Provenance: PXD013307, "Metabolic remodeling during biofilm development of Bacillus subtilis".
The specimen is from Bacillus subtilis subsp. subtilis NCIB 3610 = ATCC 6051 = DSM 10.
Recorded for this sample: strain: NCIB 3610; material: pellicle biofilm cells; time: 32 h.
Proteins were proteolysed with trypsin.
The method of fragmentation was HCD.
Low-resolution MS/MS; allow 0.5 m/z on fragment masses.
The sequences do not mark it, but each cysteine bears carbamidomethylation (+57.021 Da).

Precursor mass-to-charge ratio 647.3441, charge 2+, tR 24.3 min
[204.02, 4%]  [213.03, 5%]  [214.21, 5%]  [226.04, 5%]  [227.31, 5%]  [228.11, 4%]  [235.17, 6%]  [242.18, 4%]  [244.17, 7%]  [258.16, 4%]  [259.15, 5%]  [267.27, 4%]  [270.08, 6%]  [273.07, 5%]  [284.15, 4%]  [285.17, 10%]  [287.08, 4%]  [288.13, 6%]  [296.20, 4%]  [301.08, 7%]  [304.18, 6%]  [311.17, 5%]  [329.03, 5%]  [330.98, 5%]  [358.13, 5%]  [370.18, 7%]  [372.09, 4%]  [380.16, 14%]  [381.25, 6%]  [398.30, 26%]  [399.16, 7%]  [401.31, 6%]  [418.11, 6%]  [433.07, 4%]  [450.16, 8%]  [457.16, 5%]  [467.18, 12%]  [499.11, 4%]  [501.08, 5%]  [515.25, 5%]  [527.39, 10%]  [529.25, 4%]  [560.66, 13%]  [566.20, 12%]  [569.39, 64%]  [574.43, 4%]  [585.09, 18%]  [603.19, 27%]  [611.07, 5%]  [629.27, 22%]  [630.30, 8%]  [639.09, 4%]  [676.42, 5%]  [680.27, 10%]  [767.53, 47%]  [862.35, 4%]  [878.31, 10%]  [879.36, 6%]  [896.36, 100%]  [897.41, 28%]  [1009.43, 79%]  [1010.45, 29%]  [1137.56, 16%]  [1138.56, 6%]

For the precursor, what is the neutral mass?
With 1.00728 as the proton mass, (m/z − 1.00728) × 2 = 1292.674 Da.

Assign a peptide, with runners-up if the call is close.
#1 GVKIESNVYER, probability 99%

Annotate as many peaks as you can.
{"304.18": "y2", "467.18": "y3", "566.20": "y4", "680.27": "y5", "767.53": "y6", "896.36": "y7", "1009.43": "y8", "1137.56": "y9", "569.39": "y9++", "285.17": "b3", "398.30": "b4", "527.39": "b5", "287.08": "y2-NH3", "450.16": "y3-NH3", "878.31": "y7-H2O", "267.27": "b3-H2O", "380.16": "b4-H2O", "370.18": "a4", "399.16": "b4 13C", "897.41": "y7 13C", "1010.45": "y8 13C", "1138.56": "y9 13C"}

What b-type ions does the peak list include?
b3, b4 and b5.